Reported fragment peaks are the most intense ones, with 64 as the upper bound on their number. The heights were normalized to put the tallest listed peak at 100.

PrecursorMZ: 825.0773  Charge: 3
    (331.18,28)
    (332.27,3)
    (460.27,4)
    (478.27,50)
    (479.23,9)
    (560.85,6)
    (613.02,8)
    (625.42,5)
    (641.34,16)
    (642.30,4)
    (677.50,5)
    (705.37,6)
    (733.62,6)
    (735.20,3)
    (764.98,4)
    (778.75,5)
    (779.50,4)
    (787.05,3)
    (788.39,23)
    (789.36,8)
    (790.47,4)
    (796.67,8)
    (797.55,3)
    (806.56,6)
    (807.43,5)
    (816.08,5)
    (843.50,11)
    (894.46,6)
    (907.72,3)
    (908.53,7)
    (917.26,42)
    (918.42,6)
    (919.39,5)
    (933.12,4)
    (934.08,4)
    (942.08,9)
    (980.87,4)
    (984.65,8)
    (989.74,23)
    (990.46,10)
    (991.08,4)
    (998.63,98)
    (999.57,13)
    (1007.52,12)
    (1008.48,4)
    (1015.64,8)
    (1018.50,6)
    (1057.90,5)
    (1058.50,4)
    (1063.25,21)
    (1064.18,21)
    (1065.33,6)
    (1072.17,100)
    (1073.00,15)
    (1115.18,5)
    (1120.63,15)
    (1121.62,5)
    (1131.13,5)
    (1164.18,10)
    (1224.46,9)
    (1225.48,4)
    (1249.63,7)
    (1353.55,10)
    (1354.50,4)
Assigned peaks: 331.18 = y3; 460.27 = y4-H2O; 478.27 = y4; 479.23 = y4 13C; 560.85 = b10^2+; 625.42 = b11^2+; 641.34 = y5; 642.30 = y5 13C; 677.50 = y10^2+; 705.37 = b12^2+; 788.39 = y6; 789.36 = y6 13C; 843.50 = b14^2+; 894.46 = b8; 917.26 = b15^2+ or y7; 989.74 = b16-H2O^2+; 990.46 = b9-NH3; 998.63 = b16^2+; 1007.52 = b9; 1008.48 = b9 13C; 1063.25 = b17-H2O^2+; 1072.17 = b17^2+; 1120.63 = b10 or b18^2+; 1131.13 = y18^2+; 1164.18 = b19^2+; 1224.46 = y9; 1225.48 = y9 13C; 1249.63 = b11; 1353.55 = y10; 1354.50 = y10 13C
Possible sequences: {"VISEHLTNLLEC(cam)FEFYFPSK": "near certain"}
Modifications: carbamidomethylation on C12
Chemical formula: C116H169N25O33S
Precursor mass error: +2.6 ppm
Cleavages seen: 11 of 19
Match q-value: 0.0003

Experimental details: Sample conditions: run type: standard; material: synthetic tryptic peptide pool. Spectra were recorded on Orbitrap Fusion ETD using CID fragmentation. The fragment scans are low resolution (about ±0.5 m/z). Source: synthetic peptides.